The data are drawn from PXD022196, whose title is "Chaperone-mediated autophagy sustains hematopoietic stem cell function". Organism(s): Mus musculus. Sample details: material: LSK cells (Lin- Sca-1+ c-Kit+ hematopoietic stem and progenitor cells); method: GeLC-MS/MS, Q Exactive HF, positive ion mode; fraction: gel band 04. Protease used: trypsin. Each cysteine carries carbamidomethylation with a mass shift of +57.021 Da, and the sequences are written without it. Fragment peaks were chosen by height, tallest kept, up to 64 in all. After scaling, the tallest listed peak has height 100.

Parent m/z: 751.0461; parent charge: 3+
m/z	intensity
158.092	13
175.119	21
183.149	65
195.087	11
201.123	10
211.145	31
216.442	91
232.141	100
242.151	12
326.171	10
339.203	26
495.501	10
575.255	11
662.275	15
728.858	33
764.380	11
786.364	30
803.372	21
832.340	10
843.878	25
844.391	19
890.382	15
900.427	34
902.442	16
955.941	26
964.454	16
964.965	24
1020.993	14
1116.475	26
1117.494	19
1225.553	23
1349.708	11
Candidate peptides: {"LPLQLDDAIRPEVEGEEDGR": 0.99}
Calculated monoisotopic mass: 2250.1128 Da
Error: +1.6 ppm
Intensity explained: 64%
Cleavages seen: 11 of 19
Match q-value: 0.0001
Source protein: Aspartate--tRNA ligase, cytoplasmic (Dars1, Q922B2)
Neutral mass: 2250.116 Da
Order not fixed by the main ion series: L1-P2, A8-R10, P11-E12, V13-E14, G15-D18
Ion assignments:
- 158.092: y1-NH3
- 175.119: y1
- 183.149: a2
- 211.145: b2
- 232.141: y2
- 242.151: internal LQ
- 326.171: internal PEV
- 339.203: internal PLQ
- 662.275: y6
- 728.858: y13(2+)
- 786.364: y14(2+)
- 843.878: y15(2+)
- 890.382: y8
- 900.427: y16(2+)
- 955.941: y17-NH3(2+)
- 964.454: y17(2+)
- 1020.993: y18(2+)
- 1116.475: y10